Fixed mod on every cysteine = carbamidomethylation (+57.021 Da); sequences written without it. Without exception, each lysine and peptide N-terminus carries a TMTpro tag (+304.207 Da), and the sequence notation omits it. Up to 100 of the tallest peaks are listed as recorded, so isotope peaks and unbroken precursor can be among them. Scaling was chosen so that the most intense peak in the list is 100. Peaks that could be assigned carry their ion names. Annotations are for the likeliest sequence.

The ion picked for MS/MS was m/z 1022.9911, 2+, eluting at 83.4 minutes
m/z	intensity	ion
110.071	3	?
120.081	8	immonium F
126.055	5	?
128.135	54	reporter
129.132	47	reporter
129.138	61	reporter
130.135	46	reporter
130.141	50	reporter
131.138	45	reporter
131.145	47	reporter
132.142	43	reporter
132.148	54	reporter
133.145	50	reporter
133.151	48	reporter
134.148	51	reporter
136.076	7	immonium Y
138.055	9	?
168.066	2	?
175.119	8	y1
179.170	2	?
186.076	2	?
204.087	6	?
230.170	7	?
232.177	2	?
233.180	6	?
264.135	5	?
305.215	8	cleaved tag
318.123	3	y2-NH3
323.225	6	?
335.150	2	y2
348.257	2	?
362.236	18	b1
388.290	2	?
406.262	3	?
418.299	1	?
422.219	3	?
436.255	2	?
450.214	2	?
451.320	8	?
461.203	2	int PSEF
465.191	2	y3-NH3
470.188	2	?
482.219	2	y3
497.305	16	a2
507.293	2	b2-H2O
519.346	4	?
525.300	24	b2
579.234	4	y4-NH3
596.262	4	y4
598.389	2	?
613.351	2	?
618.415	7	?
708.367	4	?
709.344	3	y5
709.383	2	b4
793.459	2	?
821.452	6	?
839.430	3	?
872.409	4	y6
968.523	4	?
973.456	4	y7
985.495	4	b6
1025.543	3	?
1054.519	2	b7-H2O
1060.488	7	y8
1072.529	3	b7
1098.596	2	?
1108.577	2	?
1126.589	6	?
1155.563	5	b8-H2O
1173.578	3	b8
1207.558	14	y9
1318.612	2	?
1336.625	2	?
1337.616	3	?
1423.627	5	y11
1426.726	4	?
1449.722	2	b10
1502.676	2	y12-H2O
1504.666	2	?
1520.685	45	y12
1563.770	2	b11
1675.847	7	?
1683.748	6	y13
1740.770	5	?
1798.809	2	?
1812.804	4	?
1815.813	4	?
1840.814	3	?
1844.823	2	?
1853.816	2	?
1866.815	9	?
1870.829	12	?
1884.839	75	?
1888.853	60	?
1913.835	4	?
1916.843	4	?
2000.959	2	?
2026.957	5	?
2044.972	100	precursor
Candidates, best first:
1. GYPSEFSTYLNFCR [99%]
Modifications: only the fixed ones; Monoisotopic mass: 2043.9685 Da; Precursor mass error: -0.4 ppm; Matched intensity: 73%; Bonds covered: 13 of 13; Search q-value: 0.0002; From protein: non-specific serine/threonine protein kinase (Csnk1e, Q99PS2); Organism: Rattus norvegicus; Order not fixed by the main ion series: none

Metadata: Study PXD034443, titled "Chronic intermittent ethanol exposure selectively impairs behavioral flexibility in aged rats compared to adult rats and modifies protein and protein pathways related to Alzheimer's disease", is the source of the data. The sample under study is from Rattus norvegicus. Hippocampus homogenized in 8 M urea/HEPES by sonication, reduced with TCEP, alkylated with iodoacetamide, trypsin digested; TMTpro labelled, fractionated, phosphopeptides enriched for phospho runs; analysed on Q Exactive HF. The sample: material: hippocampus; time: aged (70 weeks old at start); tmt mix: ethanol gavage and water gavage rats; fraction: 8. Proteolysis was carried out with trypsin. These spectra were measured on Q Exactive HF.